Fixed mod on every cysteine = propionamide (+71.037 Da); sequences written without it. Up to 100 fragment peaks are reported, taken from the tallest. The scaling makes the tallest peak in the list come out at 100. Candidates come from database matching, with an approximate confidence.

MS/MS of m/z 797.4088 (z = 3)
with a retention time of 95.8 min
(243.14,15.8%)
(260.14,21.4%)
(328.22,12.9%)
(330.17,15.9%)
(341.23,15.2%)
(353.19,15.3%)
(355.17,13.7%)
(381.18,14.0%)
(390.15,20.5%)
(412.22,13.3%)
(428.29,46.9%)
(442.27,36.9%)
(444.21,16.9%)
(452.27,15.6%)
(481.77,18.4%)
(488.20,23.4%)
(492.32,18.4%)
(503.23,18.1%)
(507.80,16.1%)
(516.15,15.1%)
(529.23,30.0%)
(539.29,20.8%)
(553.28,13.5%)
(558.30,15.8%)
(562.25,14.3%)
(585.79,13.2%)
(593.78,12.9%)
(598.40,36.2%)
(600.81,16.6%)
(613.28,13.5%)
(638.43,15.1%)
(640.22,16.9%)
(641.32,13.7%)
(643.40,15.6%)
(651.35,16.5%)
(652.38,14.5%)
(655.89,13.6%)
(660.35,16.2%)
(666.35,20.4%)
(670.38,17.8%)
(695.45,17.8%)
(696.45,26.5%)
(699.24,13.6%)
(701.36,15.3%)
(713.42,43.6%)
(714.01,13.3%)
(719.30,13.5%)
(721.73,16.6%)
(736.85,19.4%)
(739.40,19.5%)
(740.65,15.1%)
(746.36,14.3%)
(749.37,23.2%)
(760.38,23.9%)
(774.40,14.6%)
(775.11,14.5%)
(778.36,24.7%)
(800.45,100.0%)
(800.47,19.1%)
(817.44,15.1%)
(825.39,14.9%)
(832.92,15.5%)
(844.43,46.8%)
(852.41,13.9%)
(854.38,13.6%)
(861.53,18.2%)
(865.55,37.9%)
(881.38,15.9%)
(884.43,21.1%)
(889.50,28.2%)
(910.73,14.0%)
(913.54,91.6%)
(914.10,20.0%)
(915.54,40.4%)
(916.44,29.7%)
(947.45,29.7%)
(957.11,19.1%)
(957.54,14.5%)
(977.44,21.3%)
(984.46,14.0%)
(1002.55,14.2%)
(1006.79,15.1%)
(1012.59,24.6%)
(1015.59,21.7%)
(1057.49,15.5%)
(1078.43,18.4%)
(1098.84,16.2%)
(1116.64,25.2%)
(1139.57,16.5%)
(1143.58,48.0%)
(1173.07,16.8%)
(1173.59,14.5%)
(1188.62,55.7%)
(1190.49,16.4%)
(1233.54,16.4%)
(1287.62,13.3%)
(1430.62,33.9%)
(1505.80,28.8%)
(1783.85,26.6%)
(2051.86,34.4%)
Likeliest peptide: NLITDICTEQCTLSDQLLPK
Confidence: 0.90
Competing matches: none found
Calculated mass: 2389.1869 Da; Error: +7.4 ppm; Intensity explained: 25%; Cleavages seen: 9 of 19; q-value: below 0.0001; Protein match: Nck-associated protein 1 (NCKAP1, Q9Y2A7); Position in protein: 612-631; Order not fixed by the main ion series: N1-T4, D5-I6, T8-Q10, Q16-K20
Ions assigned:
mz,ion
328.22,internal LIT
330.17,internal ITD
442.27,b4
444.21,internal LSDQ
507.80,y9 2+
539.29,b5-H2O
598.40,y5
670.38,b6
713.42,y6
800.45,y7
844.43,b7
852.41,y14-NH3 2+
913.54,y8
1057.49,b9-NH3
1188.62,y10

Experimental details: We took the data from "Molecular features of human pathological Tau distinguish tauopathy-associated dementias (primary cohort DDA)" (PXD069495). Sample source (organism): Homo sapiens. Experimental condition: material: cerebral cortex; clinical group: Alzheimer disease; extract: sarkosyl-insoluble fraction. The digest was prepared with trypsin. The peptides were measured on timsTOF Pro.